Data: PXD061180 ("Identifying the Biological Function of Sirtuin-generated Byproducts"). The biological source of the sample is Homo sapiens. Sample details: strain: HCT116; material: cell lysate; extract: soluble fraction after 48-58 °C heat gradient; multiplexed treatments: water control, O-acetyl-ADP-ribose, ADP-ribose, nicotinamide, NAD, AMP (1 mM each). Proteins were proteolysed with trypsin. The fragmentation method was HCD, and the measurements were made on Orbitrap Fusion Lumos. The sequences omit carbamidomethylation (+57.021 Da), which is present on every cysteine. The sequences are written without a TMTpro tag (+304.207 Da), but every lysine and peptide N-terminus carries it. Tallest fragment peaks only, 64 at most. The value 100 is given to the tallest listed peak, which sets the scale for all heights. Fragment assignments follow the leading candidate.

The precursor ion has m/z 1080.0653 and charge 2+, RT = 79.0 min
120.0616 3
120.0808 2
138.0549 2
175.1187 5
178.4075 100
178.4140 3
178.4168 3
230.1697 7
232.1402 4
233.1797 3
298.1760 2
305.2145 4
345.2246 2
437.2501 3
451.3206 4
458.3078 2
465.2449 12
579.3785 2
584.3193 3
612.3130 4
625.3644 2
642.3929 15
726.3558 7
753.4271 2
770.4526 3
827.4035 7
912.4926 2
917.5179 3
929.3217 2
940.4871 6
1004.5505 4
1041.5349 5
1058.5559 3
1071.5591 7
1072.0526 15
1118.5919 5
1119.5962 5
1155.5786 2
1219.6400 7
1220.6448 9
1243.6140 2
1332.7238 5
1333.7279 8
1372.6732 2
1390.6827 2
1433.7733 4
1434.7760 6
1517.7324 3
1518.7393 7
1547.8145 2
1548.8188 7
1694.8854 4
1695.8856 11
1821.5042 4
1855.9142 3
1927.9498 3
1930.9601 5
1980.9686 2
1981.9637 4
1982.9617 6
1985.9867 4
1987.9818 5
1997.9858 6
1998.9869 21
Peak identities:
120.0808: immonium F
175.1187: y1
232.1402: y2
298.1760: int(PSL)
305.2145: whole tag
345.2246: y3
437.2501: a1
458.3078: y4
465.2449: b1
584.3193: a2
612.3130: b2
625.3644: y6-NH3
642.3929: y6
726.3558: b3
753.4271: y7-NH3
770.4526: y7
827.4035: b4
912.4926: a5
917.5179: y8
940.4871: b5
1004.5505: y9
1041.5349: b6
1071.5591: precursor-NH3++
1072.0526: precursor-NH3++ isotope
1118.5919: y10
1119.5962: y10 isotope
1155.5786: b7
1219.6400: y11
1220.6448: y11 isotope
1332.7238: y12
1333.7279: y12 isotope
1433.7733: y13
1434.7760: y13 isotope
1517.7324: b10
1547.8145: y14
1694.8854: y15
Hits:
* CFNTLTNSFQPSLLGR (confidence 99%)
Molecular formula: C89[13C]7H152N24[15N]2O28S; Calculated mass: 2158.1166 Da; Error: -0.2 ppm; Share of listed intensity explained: 45%; Cleavages seen: 14 of 15; Protein match: Double-stranded RNA-specific adenosine deaminase (ADAR, P55265); Residues: 851-866; Taxon: Homo sapiens; Observed mass: 2158.116 Da; Order not fixed by the main ion series: P11-S12